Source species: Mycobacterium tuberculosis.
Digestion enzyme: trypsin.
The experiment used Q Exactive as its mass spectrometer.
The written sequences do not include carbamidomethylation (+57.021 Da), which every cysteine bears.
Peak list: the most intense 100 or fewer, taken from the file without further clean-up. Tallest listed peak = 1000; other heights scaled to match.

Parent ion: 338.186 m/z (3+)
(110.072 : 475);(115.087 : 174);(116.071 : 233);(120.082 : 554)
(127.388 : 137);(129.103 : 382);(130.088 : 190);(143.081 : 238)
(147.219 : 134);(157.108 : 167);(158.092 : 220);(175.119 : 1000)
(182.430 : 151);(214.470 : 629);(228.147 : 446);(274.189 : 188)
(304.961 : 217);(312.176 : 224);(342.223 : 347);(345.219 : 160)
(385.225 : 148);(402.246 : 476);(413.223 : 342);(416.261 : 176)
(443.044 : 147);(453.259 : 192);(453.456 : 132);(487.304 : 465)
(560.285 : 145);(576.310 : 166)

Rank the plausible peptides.
RAPQFTHR, 99%

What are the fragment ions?
175.119 y1; 120.082 immonium F; 110.072 immonium H; 228.147 b2; 413.223 y3; 312.176 y2; 158.092 y1-NH3; 453.259 b4; 157.108 y1-H2O; 560.285 y4

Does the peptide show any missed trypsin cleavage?
1, on the C-terminal side of R1.

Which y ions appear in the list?
y1, y2, y3 and y4.

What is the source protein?
Probable enoyl-CoA hydratase EchA8 (echA8, P9WNN9), residues 250 to 257.

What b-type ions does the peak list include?
b2 and b4.